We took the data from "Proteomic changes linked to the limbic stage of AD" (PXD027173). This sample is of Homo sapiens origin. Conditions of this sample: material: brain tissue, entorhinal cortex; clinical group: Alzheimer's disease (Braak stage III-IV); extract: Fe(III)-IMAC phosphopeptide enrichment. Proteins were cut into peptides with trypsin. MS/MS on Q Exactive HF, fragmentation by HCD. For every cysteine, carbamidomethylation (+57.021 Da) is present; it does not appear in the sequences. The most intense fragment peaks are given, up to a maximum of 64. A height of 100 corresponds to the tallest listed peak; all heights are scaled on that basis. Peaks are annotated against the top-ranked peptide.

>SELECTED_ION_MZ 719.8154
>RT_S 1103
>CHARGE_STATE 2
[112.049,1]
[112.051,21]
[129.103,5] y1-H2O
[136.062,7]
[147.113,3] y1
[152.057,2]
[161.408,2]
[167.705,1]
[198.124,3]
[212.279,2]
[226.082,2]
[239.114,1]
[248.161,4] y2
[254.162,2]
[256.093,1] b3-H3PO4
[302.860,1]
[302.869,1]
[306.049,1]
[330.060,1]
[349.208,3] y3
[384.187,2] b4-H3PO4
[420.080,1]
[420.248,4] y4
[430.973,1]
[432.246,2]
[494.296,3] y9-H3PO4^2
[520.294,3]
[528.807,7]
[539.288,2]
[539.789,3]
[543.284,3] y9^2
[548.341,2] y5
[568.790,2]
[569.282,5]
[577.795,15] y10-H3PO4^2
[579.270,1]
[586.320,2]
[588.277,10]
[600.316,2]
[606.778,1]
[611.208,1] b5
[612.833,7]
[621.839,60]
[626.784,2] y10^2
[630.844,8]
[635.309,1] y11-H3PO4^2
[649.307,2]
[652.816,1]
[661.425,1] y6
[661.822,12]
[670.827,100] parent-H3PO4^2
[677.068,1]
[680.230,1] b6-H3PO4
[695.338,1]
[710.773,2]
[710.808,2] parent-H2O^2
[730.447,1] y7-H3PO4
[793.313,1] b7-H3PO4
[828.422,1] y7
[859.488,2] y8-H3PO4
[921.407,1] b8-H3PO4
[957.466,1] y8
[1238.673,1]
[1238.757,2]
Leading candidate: ADS(ph)KES(ph)LKATTK 99%
Intensity explained: 46%; Bonds covered: 10 of 11; Species: Homo sapiens; Order not fixed by the main ion series: A1-D2